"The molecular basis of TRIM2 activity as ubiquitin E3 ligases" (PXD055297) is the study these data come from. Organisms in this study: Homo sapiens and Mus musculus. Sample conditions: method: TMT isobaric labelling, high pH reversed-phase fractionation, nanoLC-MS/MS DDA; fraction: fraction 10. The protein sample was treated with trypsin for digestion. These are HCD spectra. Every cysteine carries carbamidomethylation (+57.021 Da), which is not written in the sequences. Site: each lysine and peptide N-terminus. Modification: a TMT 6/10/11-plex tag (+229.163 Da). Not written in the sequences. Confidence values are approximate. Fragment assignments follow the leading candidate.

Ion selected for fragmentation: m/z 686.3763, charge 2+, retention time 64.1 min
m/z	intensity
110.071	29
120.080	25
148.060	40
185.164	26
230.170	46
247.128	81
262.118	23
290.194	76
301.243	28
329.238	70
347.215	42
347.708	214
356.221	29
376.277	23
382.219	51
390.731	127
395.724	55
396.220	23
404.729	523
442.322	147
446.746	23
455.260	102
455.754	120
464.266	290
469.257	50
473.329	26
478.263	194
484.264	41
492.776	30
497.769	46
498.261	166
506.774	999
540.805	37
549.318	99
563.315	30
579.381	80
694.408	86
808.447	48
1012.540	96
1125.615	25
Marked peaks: 148.06 (y1) | 247.13 (y2) | 329.24 (b1) | 442.32 (b2) | 579.38 (b3) | 694.41 (b4) | 808.45 (b5) | 404.73 (b5(2+)) | 478.26 (b6(2+)) | 1012.54 (b7) | 506.77 (b7(2+)) | 1125.62 (b8) | 563.32 (b8(2+)) | 395.72 (b5-18(2+)) | 396.22 (b5-17(2+)) | 469.26 (b6-18(2+)) | 497.77 (b7-18(2+)) | 498.26 (b7-17(2+)) | 301.24 (a1) | 262.12 (internal-NF) | 110.07 (imm H) | 120.08 (imm F) | 230.17 (intact tag)
Ranking:
- VIHDNFGIVE (prob. 0.99)
Modified residues: only the fixed ones
Calculated mass: 1370.7397 Da
Error: -1.2 ppm
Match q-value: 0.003
Cleavage: one end was not made by the enzyme